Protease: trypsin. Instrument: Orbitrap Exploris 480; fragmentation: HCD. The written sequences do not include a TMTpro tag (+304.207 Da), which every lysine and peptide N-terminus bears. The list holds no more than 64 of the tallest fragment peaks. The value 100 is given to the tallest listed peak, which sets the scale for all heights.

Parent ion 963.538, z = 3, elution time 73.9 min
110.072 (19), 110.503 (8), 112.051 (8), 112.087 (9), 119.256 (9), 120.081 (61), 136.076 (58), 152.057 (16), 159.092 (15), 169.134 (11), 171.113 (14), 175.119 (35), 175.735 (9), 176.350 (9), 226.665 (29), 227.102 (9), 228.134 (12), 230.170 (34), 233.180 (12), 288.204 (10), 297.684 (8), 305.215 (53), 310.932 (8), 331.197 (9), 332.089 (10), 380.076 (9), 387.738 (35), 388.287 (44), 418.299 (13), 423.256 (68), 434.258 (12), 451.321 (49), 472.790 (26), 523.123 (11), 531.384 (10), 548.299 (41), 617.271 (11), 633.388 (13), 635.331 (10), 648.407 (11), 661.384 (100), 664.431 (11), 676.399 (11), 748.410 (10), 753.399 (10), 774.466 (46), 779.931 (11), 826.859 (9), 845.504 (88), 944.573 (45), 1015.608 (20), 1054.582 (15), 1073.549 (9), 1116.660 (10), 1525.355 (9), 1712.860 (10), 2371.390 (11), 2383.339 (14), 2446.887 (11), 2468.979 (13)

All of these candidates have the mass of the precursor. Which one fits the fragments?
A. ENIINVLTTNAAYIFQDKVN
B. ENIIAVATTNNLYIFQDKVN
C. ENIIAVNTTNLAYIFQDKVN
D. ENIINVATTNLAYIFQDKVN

B, i.e. ENIIAVATTNNLYIFQDKVN.

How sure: 0.99
Annotated peaks: {"Imm-F": 120.081, "Imm-Y": 136.076, "cleaved tag": 305.215, "b1": 434.258, "b2": 548.299, "a3": 633.388, "b3": 661.384, "y3": 664.431, "int. QDK": 676.399, "b4": 774.466, "b5": 845.504, "b6": 944.573, "b7": 1015.608, "y6": 1054.582, "b8": 1116.660}